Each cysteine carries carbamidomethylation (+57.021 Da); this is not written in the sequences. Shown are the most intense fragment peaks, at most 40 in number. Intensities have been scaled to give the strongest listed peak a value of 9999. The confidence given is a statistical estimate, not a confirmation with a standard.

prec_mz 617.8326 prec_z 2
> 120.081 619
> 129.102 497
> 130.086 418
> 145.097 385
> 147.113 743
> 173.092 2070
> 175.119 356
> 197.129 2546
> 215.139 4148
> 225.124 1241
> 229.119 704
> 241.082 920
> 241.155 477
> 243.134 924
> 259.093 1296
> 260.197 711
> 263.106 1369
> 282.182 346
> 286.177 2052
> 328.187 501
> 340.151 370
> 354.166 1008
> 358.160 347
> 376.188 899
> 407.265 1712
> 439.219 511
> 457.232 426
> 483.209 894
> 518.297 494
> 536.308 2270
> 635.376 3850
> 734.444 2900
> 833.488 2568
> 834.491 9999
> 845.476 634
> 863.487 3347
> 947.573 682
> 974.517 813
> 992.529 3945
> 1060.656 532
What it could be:
1. ELEEVVEFLK [confident]
Formula: C57H91N11O19
Monoisotopic mass: 1233.6493 Da
Precursor error: +1.1 ppm
Explained intensity: 61%
Residues whose order the peaks leave open: E1-L2
Peak annotations: 147.113 y1, 260.197 y2, 407.265 y3, 536.308 y4, 635.376 y5, 734.444 y6, 863.487 y7, 992.529 y8, 243.134 b2, 129.102 y1-H2O, 130.086 y1-NH3, 518.297 y4-H2O, 845.476 y7-H2O, 974.517 y8-H2O, 225.124 b2-H2O, 354.166 b3-H2O, 483.209 b4-H2O, 215.139 a2, 229.119 int(EV), 241.082 int(EE-H2O), 259.093 int(EE), 328.187 int(EVV), 340.151 int(EEV-H2O), 358.160 int(EEV), 376.188 int(VEF), 457.232 int(EEVV), 120.081 Imm-F

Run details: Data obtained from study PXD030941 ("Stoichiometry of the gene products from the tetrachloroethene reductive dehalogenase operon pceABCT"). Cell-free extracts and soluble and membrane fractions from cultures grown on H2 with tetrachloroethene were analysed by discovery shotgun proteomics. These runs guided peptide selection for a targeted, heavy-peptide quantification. The proteins underwent trypsin digestion. The data come from Orbitrap Exploris 480.